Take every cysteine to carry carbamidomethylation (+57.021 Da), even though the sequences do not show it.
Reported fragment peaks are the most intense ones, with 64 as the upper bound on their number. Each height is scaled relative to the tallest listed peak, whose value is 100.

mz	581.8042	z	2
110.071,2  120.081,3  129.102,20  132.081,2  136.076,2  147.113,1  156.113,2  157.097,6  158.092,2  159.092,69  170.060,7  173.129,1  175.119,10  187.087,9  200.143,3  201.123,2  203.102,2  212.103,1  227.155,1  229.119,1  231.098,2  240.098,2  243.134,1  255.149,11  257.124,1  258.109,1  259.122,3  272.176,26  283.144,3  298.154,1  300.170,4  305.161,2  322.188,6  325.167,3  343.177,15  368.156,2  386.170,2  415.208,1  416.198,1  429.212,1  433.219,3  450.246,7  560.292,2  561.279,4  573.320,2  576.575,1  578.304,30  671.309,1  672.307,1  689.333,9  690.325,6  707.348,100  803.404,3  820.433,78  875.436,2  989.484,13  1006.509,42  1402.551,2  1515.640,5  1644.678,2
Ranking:
1. GVWIEQQFR, 0.99
Modifications: none
Chemical formula: C54H79N15O14
Explained intensity: 86%
From protein: Cytosol aminopeptidase domain-containing protein (g.27273, A0A1B6GLC1)
Position in protein: 69-77
Precursor neutral mass: 1161.594 Da
Order not shown by the fragments: G1-V2
Peak annotations: imm(F) at 120.081, a2 at 129.102, b2 at 157.097, y1-17 at 158.092, imm(W) at 159.092, y1 at 175.119, internal-EQ-18 at 240.098, internal-IE at 243.134, internal-QQ at 257.124, internal-EQ at 258.109, internal-WI-28 at 272.176, internal-WI at 300.170, y2-17 at 305.161, y2 at 322.188, b3-18 at 325.167, b3 at 343.177, internal-EQQ-18 at 368.156, internal-EQQ at 386.170, internal-WIE at 429.212, y3-17 at 433.219, y3 at 450.246, y4-18 at 560.292, y4-17 at 561.279, y4 at 578.304, y5-18 at 689.333, y5-17 at 690.325, y5 at 707.348, y6-17 at 803.404, y6 at 820.433, y7-17 at 989.484, y7 at 1006.509

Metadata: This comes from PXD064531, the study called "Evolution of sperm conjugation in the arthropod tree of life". Conditions of this sample: organism: Cuerna striata; material: spermatostyles (pooled from several males); extract: SDS-PAGE gel slice, in-gel tryptic digest; fraction: gel slice 4. Enzyme: trypsin. The spectra were recorded on Orbitrap Fusion Lumos.